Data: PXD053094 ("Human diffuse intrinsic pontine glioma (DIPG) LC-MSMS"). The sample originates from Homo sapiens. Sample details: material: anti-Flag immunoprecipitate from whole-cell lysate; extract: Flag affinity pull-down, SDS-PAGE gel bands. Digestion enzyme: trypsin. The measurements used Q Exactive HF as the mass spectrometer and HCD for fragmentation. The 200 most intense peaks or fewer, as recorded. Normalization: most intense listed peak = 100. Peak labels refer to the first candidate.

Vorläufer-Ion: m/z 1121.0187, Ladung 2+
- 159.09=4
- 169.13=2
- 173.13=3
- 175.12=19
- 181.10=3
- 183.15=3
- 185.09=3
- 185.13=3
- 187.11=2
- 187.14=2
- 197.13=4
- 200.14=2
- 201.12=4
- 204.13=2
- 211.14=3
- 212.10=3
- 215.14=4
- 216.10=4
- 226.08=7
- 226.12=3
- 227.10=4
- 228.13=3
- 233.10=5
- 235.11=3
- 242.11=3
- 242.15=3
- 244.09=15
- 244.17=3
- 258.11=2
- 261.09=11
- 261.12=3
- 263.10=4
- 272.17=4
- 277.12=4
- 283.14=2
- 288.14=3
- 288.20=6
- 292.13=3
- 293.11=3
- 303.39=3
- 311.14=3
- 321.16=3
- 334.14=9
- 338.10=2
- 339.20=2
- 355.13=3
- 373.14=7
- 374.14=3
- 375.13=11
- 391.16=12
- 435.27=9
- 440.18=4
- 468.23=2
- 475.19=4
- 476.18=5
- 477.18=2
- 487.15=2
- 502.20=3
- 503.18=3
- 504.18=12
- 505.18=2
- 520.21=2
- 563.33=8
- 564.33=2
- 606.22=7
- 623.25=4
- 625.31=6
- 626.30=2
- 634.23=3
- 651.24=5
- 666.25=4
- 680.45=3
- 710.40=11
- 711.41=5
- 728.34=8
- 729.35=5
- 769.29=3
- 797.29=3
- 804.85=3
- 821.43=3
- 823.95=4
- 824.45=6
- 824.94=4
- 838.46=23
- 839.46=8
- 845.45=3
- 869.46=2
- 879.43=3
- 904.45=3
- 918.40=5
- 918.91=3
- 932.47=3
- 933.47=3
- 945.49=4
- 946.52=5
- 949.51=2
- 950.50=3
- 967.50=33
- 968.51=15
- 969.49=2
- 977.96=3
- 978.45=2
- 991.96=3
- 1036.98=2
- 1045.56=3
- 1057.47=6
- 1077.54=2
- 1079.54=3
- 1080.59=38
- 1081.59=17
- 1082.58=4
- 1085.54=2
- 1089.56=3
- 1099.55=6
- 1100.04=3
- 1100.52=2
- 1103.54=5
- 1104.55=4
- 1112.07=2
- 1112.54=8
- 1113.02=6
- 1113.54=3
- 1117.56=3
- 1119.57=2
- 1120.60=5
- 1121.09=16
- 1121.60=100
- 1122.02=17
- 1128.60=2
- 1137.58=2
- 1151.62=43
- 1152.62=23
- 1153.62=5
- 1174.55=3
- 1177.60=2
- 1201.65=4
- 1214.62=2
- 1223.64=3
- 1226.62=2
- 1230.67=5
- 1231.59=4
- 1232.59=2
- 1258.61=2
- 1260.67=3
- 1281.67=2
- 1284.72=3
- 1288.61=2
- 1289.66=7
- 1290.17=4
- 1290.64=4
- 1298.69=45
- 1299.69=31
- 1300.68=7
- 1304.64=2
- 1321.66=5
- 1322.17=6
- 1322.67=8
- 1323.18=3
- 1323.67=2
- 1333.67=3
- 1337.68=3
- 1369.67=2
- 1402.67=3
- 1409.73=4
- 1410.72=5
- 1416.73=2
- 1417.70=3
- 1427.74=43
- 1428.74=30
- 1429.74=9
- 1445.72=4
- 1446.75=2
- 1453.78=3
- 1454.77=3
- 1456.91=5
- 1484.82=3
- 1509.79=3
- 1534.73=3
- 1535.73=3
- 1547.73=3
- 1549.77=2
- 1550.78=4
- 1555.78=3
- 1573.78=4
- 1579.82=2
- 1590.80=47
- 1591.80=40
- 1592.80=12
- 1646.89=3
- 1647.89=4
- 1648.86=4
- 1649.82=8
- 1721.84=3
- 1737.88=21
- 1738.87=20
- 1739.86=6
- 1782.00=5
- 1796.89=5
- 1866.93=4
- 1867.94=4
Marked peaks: 175.12 y1, 288.20 y2, 435.27 y3, 563.33 y4, 710.40 y5, 838.46 y6, 967.50 y7, 1080.59 y8, 1151.62 y9, 1298.69 y10, 1427.74 y11, 1590.80 y12, 1737.88 y13, 1866.93 y14, 261.09 b2, 375.13 b3, 504.18 b4, 651.24 b5, 821.43 y6-NH3, 1281.67 y10-NH3, 1409.73 y11-H2O, 1410.72 y11-NH3, 1573.78 y12-NH3, 487.15 b4-NH3, 797.29 b6-NH3, 233.10 a2, 476.18 a4, 623.25 a5, 185.13 AL internal, 216.10 EN-CO internal, 226.08 EN-H2O internal, 244.09 EN internal, 258.11 EQ internal, 277.12 EF internal, 283.14 FY-CO internal, 293.11 YE internal, 311.14 FY internal, 391.16 NEF internal, 440.18 EFY internal, 520.21 ENEF internal, 477.18 a4 M+1, 505.18 b4 M+1, 564.33 y4 M+1, 711.41 y5 M+1, 839.46 y6 M+1, 968.51 y7 M+1, 1081.59 y8 M+1, 1152.62 y9 M+1, 1153.62 y9 M+2, 1299.69 y10 M+1, 1428.74 y11 M+1, 1429.74 y11 M+2, 1591.80 y12 M+1, 1592.80 y12 M+2, 1738.87 y13 M+1, 1739.86 y13 M+2, 1867.94 y14 M+1
Likeliest peptide: MENEFYEFALEQFQFIR
Posterior probability: 0.99
Formula: C105H145N23O30S; Matched intensity: 53%; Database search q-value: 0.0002; Protein match: Heparan sulfate 2-O-sulfotransferase 1 (HS2ST1, Q7LGA3); Measured neutral mass: 2240.023 Da